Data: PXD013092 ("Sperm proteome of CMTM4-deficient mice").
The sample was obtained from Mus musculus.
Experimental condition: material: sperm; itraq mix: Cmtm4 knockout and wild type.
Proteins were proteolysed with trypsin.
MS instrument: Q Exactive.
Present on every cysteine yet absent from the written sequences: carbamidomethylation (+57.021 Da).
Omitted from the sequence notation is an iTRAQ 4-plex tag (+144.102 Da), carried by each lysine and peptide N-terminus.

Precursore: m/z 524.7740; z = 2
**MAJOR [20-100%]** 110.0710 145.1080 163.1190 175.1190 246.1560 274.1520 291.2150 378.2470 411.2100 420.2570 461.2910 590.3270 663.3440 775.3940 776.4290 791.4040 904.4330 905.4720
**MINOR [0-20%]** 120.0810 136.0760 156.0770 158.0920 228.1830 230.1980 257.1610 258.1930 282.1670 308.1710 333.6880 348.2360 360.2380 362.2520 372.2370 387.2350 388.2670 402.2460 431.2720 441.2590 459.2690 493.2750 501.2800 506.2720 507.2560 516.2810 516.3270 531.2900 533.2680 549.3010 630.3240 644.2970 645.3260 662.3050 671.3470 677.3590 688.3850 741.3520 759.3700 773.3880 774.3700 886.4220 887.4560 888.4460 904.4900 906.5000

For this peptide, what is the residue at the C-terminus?
Arginine [R].

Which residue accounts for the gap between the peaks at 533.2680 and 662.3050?
They sit 129.0370 apart, and that matches glutamate (E) (residue mass 129.0426).

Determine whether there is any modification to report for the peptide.
No, there is none to report.

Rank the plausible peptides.
- ELEEQTR (near certain, 99%)

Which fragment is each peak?
y1 (175.1190); y4 (533.2680); y5 (662.3050); y6 (775.3940); b1 (274.1520); b2 (387.2350); b3 (516.2810); b4 (645.3260); b5 (773.3880); y1-NH3 (158.0920); y5-H2O (644.2970); a1 (246.1560); tag ion (145.1080)